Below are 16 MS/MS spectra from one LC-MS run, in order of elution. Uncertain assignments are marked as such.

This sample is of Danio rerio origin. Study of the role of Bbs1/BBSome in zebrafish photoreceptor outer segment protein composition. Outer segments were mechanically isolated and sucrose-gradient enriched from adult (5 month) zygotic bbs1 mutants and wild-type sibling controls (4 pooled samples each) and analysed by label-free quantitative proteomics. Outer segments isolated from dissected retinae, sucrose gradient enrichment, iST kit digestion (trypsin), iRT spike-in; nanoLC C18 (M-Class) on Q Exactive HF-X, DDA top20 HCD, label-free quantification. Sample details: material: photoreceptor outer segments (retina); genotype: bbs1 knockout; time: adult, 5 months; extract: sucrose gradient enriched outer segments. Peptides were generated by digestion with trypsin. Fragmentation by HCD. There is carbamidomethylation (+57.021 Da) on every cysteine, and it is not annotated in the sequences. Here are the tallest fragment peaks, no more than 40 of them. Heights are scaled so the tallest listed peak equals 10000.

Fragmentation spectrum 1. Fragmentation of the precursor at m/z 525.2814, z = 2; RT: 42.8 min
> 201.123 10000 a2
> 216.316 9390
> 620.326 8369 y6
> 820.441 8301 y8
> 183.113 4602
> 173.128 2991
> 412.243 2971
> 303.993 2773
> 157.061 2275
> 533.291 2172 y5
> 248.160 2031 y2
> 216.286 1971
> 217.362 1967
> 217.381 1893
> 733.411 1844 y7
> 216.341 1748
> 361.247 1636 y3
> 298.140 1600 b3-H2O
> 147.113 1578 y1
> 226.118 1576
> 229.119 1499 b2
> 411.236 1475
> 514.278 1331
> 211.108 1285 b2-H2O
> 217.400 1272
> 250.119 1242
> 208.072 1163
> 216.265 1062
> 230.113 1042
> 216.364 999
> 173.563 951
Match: EVSLSGDLTK picked at isotope +1 (very high)

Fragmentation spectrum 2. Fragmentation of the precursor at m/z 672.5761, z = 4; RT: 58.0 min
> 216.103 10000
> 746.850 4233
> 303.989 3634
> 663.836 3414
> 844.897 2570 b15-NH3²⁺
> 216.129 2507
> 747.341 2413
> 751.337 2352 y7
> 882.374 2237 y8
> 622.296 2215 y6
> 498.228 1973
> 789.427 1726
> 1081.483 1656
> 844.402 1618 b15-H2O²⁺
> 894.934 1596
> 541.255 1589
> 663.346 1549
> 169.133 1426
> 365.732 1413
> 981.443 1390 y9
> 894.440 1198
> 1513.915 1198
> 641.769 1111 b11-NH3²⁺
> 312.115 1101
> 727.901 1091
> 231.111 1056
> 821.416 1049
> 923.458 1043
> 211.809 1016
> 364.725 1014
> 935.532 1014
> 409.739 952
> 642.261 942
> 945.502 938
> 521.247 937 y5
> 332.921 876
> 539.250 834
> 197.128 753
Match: QFSSHPESDRQPLPVVMETASTDK picked at isotope +1 (low)

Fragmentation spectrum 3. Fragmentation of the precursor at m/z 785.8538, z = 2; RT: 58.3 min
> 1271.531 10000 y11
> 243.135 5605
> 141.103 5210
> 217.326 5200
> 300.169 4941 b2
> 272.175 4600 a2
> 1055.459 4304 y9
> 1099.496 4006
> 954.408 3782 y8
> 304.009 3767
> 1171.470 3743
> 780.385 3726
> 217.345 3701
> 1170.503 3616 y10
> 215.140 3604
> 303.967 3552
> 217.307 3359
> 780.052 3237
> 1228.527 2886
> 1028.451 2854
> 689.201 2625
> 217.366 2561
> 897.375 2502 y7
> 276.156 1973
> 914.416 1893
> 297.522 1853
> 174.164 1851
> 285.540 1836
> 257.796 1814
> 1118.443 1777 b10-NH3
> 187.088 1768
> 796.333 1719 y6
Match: LWTDTGTQ[Deamidated]ACFNR (low) or LWTDTGTQACFN[Deamidated]R (low)
The fragments leave the site open.

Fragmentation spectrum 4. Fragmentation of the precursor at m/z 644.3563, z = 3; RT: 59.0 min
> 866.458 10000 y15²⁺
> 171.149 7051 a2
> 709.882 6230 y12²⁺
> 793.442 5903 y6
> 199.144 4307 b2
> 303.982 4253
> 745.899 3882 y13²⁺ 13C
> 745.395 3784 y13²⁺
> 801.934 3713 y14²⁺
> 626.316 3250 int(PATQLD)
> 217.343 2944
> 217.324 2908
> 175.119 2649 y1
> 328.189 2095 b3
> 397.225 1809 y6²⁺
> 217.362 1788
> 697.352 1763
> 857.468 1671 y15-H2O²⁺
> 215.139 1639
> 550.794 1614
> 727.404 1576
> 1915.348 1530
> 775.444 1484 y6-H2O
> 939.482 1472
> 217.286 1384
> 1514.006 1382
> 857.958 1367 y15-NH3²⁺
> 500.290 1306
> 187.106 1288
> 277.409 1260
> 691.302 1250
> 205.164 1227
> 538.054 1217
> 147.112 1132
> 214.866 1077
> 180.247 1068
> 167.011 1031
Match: VVEIAPATQLDPHLRDR picked at isotope +1 (high)

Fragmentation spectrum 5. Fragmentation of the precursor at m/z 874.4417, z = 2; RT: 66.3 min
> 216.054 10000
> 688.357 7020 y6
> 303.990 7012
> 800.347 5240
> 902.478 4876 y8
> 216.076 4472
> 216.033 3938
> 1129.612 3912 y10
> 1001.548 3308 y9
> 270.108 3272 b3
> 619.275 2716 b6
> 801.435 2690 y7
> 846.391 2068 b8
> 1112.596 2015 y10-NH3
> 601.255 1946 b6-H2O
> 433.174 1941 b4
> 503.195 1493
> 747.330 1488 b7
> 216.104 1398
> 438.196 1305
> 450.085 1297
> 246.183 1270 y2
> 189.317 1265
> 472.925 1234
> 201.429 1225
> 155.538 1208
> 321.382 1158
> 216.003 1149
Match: PGDYSVQVTLPESEVK (very high)

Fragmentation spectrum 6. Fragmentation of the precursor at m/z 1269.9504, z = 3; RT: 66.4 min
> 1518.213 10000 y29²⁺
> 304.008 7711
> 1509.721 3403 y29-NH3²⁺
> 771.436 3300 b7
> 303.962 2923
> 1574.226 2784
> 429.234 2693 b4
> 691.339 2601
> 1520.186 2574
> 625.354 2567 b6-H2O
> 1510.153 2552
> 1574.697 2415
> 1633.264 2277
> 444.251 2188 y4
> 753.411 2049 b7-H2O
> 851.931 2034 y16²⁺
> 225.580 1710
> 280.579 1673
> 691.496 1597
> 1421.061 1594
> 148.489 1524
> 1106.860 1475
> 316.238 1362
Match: ITVDLTQPSSNQTNSSNSTQGGSMPRPVTQTFPAEK picked at isotope +2 (low)

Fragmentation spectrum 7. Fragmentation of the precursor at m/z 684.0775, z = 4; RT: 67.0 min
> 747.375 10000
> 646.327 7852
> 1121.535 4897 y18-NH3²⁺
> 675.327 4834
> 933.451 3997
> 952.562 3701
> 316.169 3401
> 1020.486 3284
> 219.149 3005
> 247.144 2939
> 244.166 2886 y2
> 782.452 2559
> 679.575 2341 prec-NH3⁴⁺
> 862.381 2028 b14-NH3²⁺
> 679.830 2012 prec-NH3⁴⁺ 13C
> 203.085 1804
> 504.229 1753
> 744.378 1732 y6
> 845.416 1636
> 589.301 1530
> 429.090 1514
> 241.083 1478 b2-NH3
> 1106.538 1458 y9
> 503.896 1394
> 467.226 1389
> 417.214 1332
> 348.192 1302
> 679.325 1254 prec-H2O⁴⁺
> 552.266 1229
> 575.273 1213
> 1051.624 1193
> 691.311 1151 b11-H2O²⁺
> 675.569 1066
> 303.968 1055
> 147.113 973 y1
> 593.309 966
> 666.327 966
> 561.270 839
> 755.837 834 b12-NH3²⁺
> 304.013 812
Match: QEESDFLRQEHQVNFTEEELPK picked at isotope +1 (low)

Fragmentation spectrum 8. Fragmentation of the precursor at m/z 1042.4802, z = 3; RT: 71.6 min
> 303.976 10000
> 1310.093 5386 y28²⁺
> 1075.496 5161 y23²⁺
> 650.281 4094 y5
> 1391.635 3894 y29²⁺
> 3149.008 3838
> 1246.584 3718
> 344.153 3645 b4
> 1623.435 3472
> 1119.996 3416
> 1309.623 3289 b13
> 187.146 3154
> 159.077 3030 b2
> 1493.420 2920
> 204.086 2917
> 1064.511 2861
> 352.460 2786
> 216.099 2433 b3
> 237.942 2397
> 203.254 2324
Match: TGGQYGAINNPHVGGPN[Deamidated]GGGAGAGAGWVSDWDK (low)

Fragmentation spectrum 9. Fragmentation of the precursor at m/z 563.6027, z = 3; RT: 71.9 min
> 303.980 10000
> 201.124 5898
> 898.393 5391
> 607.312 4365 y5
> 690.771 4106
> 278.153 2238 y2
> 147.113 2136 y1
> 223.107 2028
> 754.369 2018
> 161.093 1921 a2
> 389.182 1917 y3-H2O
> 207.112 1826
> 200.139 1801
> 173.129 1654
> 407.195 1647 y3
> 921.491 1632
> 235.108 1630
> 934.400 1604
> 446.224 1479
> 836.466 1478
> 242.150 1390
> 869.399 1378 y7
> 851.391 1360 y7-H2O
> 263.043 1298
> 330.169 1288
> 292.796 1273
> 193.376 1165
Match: STKPEFEDFSIEMK picked at isotope +1 (high)

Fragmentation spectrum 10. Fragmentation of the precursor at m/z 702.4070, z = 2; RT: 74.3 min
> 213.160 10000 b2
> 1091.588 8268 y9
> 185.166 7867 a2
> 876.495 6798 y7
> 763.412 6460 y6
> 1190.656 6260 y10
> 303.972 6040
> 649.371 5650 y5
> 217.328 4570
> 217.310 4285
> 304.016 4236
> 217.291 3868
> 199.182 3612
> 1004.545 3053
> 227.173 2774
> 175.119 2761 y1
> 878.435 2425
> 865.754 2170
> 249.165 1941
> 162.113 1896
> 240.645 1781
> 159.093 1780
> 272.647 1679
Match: IVVSQLNPYTLR picked at isotope +1 (very high)

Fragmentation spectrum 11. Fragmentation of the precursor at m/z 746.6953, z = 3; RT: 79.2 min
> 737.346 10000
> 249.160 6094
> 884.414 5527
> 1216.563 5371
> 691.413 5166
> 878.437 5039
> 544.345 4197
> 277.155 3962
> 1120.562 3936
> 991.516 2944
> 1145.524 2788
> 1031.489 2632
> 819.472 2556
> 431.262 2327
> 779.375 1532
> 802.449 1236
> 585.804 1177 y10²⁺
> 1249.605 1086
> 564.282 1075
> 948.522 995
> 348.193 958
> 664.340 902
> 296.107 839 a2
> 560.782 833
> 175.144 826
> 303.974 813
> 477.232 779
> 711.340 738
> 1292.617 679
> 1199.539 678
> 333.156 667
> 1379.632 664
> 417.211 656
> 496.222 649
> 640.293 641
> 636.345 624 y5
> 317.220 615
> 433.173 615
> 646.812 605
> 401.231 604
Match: CYTEALTLDPSNHVLFSNR picked at isotope +1 (low)

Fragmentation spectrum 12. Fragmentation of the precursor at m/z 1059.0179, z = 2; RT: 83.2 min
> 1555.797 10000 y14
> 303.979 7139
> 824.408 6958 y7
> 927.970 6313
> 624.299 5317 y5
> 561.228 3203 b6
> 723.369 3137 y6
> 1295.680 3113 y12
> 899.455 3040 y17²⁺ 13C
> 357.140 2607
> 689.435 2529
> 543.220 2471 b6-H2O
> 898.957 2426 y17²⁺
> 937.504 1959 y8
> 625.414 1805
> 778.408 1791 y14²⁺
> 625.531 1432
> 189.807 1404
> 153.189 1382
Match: DFGPGSPYGSTLITVGEYQK picked at isotope +1 (high)

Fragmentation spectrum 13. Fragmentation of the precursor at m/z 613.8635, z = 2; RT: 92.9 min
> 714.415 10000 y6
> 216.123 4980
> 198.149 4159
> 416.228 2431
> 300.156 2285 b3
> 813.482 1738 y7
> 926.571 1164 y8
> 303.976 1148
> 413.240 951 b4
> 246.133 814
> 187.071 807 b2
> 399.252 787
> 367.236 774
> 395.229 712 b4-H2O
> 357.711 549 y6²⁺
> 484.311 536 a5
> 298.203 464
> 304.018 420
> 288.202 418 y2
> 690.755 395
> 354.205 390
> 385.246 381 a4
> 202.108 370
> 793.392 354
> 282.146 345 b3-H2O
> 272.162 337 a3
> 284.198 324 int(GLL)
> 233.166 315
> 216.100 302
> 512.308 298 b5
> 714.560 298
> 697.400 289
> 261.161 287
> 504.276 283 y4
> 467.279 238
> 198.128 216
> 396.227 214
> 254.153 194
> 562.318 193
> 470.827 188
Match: EGLLVPLSELR picked at isotope +1 (very high)

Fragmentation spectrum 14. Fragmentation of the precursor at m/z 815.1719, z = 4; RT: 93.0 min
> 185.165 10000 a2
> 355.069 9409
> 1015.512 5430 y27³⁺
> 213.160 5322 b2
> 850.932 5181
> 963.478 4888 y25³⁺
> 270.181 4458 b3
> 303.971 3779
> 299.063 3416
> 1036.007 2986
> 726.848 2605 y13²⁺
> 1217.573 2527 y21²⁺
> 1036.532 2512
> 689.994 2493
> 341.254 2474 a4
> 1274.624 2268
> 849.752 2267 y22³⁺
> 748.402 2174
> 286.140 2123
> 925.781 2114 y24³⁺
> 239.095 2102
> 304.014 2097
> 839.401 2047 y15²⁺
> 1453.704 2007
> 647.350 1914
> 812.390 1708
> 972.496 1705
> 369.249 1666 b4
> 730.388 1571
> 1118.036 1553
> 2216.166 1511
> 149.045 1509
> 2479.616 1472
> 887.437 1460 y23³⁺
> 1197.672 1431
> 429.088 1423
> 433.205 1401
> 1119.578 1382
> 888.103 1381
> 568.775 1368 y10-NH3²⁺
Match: LVGVLDILDEENRLPQPSDQHFAEAVHSK picked at isotope +1 (high)

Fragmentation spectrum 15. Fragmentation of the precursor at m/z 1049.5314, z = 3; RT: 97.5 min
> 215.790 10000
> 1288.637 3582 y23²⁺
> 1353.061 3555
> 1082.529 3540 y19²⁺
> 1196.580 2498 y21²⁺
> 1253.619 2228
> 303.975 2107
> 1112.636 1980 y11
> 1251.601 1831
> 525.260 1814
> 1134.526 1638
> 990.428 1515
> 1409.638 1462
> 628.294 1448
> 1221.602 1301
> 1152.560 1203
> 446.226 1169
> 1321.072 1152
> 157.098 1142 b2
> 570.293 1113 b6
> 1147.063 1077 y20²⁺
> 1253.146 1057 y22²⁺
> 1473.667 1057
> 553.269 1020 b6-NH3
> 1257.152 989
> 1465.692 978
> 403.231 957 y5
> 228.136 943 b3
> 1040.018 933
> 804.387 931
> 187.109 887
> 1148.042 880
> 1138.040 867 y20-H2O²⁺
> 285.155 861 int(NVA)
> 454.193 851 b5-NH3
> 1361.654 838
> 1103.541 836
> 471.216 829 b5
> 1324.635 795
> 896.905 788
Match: VGAENVAIVEPSEM[Oxidation]HYYQPIWTLVGAGAK picked at isotope +1 (high)

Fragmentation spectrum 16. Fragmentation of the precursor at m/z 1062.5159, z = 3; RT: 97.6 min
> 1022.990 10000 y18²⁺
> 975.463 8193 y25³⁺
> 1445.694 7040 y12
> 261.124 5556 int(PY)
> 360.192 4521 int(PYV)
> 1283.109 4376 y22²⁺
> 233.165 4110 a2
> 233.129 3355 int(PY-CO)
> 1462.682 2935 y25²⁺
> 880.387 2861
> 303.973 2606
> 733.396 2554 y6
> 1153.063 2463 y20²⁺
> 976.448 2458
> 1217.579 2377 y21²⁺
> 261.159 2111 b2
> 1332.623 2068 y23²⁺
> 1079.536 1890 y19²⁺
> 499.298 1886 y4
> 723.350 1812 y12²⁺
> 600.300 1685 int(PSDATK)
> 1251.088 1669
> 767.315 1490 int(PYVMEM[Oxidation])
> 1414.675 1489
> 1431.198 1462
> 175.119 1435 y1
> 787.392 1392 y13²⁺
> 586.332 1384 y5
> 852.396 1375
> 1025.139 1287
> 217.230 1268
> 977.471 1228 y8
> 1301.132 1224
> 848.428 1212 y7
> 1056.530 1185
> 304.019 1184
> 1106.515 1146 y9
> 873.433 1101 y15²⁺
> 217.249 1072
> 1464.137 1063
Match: LFPYVMEM[Oxidation]LPSDATKPLEEEDFSPQVR picked at isotope +1 (very high)